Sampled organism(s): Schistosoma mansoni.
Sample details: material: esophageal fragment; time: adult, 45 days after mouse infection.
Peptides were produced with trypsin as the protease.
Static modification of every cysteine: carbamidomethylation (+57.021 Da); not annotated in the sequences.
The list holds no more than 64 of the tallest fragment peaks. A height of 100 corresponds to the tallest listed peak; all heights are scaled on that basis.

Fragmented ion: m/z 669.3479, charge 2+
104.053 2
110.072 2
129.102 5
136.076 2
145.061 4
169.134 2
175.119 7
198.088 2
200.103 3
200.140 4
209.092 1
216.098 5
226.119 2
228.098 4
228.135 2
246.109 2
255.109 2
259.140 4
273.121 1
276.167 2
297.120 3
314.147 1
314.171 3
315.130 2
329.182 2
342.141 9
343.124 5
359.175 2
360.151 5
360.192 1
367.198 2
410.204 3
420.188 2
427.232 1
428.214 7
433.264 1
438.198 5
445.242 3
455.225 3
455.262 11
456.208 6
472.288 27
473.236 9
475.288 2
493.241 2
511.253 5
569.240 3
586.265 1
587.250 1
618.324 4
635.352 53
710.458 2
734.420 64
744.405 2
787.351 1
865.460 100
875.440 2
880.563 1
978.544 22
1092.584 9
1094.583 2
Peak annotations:
865.460  y7+
734.420  y6+
635.352  y5+
472.288  y4+
978.544  y8+
455.262  y4-NH3+
1092.584  y9+
473.236  b5+
342.141  b4-H2O+
175.119  y1+
456.208  b5-NH3+
216.098  int(TN)
360.151  b4+
343.124  b4-NH3+
145.061  b2+
618.324  y5-NH3+
200.140  int(NL-CO)
228.098  b3-H2O+
259.140  y2-NH3+
445.242  a5+
455.225  b5-H2O+
228.135  int(NL)
329.182  int(TNL)
198.088  int(TN-H2O)
104.053  immonium M
276.167  y2+
359.175  int(NLM)
136.076  immonium Y
246.109  b3+
255.109  int(GTN-H2O)
586.265  b6-H2O+
587.250  b6-NH3+
360.192  int(VYP)
273.121  int(GTN)
Potential peptides:
* SGTNLMVYPVTR: 0.99
Modifications: none; Chemical formula: C58H96N16O18S; Calculated mass: 1336.6809 Da; Cleavages seen: 9 of 11; Order not fixed by the main ion series: S1-G2, P9-V10